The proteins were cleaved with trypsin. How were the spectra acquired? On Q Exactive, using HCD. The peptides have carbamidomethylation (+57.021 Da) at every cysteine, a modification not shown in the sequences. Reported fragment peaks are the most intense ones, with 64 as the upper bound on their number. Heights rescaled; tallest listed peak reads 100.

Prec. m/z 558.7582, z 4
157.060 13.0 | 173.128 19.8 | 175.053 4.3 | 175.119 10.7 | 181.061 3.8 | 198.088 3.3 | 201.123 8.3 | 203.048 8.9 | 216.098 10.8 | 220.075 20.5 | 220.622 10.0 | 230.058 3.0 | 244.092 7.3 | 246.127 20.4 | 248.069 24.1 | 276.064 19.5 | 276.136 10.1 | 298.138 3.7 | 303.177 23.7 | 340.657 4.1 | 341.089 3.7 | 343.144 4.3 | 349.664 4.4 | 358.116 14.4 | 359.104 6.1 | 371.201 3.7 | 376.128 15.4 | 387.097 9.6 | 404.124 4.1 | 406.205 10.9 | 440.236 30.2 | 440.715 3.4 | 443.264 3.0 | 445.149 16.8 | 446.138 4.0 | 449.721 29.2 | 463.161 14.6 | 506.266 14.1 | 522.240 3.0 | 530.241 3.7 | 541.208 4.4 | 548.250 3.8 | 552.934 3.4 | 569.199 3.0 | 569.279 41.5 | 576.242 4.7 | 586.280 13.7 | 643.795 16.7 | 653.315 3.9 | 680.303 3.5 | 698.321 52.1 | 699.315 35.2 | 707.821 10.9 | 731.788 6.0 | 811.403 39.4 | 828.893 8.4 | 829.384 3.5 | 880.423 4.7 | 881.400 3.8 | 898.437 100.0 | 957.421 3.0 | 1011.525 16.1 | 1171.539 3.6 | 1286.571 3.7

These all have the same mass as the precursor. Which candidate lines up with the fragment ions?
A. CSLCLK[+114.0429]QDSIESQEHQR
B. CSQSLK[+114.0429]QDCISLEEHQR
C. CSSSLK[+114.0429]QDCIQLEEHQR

B. b and y ions matched: 6 for A, 24 for B and 10 for C.

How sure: 99%
Annotation:
internal SL-CO: 173.128
y1: 175.119
internal SQ-H2O: 198.088
internal SL: 201.123
internal SQ: 216.098
a2: 220.075
y3(2+): 220.622
b2-H2O: 230.058
internal QD: 244.092
b2: 248.069
internal DC: 276.064
y4-H2O(2+): 276.136
y2: 303.177
y5-H2O(2+): 340.657
y5(2+): 349.664
b3-H2O: 358.116
b3-NH3: 359.104
internal K[+114.0429]Q: 371.201
b3: 376.128
internal QDC: 404.124
y6(2+): 406.205
y3: 440.236
y7-H2O(2+): 440.715
internal SLK[+114.0429]: 443.264
b4-H2O: 445.149
b4-NH3: 446.138
y7(2+): 449.721
b4: 463.161
y8(2+): 506.266
a5: 548.250
y12(3+): 552.934
y4: 569.279
b5: 576.242
y9(2+): 586.280
y10(2+): 643.795
y5-H2O: 680.303
y5: 698.321
y11-NH3(2+): 699.315
y11(2+): 707.821
y6: 811.403
y12(2+): 828.893
y7-H2O: 880.423
y7-NH3: 881.400
y7: 898.437
y8: 1011.525
y9: 1171.539
y10: 1286.571